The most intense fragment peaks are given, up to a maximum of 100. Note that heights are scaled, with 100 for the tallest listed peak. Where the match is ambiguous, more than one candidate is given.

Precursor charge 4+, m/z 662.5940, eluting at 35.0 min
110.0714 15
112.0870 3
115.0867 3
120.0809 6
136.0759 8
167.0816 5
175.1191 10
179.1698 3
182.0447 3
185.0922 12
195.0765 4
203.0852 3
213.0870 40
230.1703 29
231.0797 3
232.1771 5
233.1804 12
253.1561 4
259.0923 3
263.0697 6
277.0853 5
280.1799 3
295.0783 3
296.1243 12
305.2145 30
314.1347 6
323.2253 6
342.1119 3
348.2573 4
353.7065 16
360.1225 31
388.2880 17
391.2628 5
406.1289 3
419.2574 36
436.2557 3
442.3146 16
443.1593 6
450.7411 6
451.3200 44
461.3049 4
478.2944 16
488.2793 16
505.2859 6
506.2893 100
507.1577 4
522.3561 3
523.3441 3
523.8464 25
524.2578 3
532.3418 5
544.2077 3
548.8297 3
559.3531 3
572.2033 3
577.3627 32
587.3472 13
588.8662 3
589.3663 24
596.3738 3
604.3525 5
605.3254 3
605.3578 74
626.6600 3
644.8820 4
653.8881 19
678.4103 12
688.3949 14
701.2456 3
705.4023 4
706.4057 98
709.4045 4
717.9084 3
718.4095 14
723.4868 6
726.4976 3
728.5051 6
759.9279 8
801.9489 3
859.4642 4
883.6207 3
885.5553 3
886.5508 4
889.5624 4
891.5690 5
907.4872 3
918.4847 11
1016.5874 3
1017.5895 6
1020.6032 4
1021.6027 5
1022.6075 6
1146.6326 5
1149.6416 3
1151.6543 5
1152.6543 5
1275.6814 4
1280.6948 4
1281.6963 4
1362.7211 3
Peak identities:
| m/z | ion |
|---|---|
| 451.3200 | y1 |
| 883.6207 | y2 |
| 442.3146 | y2++ |
| 523.8464 | y3++ |
| 589.3663 | y4++ |
| 653.8881 | y5++ |
| 718.4095 | y6++ |
| 419.2574 | b1 |
| 506.2893 | b2 |
| 605.3578 | b3 |
| 706.4057 | b4 |
| 918.4847 | b6 |
| 644.8820 | y5-H2O++ |
| 709.4045 | y6-H2O++ |
| 488.2793 | b2-H2O |
| 587.3472 | b3-H2O |
| 688.3949 | b4-H2O |
| 391.2628 | a1 |
| 478.2944 | a2 |
| 577.3627 | a3 |
| 678.4103 | a4 |
| 185.0922 | int. PD-CO |
| 213.0870 | int. PD |
| 259.0923 | int. EE |
| 263.0697 | int. DM(ox) |
| 277.0853 | int. M(ox)E |
| 295.0783 | int. M(ox)M(ox) |
| 296.1243 | int. TPD-H2O |
| 314.1347 | int. TPD |
| 360.1225 | int. PDM(ox) |
| 406.1289 | int. M(ox)EE |
| 507.1577 | int. PDM(ox)M(ox) |
| 596.3738 | int. YK(tmtpro) |
| 136.0759 | imm. Y |
| 305.2145 | cleaved tag |
Interpretation: (tmtpro)-NSVTPDM(ox)M(ox)EEMYK(tmtpro)K(tmtpro) 99%
Mods: a TMTpro tag on the N-terminus, oxidation on M7, oxidation on M8, a TMTpro tag on K13 and a TMTpro tag on K14
Monoisotopic mass: 2646.3525 Da
Intensity explained: 69%
Cleavages seen: 11 of 13
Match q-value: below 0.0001
Protein match: Large ribosomal subunit protein uL18 (RPL5, P46777)
Organism: Homo sapiens
Order not fixed by the main ion series: P5-D6

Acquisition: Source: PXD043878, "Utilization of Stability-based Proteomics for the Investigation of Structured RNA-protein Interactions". Taxonomy: Homo sapiens. Sample details: strain: LNCaP; material: nuclear lysate. Digested with trypsin. Fragmentation: HCD; instrument: Orbitrap Exploris 480.